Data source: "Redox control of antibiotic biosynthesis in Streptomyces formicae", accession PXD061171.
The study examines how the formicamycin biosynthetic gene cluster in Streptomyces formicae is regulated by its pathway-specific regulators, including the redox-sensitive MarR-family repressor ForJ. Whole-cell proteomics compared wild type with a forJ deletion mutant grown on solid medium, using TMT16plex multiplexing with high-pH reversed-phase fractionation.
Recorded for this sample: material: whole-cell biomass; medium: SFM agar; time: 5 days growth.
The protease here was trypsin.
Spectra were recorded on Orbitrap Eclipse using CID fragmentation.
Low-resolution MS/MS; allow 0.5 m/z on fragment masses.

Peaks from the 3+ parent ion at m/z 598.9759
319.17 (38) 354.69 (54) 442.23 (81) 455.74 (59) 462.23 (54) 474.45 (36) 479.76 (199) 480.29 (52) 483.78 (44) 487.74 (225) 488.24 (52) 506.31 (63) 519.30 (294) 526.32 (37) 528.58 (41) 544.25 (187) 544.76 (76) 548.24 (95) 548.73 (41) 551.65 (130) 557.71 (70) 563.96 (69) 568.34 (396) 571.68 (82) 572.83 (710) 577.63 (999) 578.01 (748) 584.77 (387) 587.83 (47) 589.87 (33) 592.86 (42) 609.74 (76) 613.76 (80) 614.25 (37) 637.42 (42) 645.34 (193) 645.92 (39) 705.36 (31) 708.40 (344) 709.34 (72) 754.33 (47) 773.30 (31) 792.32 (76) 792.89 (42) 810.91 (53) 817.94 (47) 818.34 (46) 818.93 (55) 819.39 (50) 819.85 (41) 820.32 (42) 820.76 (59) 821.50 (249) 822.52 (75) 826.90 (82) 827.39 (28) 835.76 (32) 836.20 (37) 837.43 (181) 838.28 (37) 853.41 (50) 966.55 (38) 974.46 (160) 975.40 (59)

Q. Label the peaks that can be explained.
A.
506.31 → y4
837.43 → y7
974.46 → y8
487.74 → y8^2
637.42 → b3
821.50 → b5
479.76 → b6^2
587.83 → b8^2
645.34 → b9^2
754.33 → b11^2
810.91 → b12^2
544.25 → y9^2 or b7^2
708.40 → y6 or b4
822.52 → b5 isotope
838.28 → y7 isotope
975.40 → y8 isotope

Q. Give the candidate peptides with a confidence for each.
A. (+304.21)-GFQAIHESDM(+15.99)ALR
Estimated probability: 99%

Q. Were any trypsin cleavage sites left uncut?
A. Count: 0.

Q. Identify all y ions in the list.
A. y4, y7 and y8.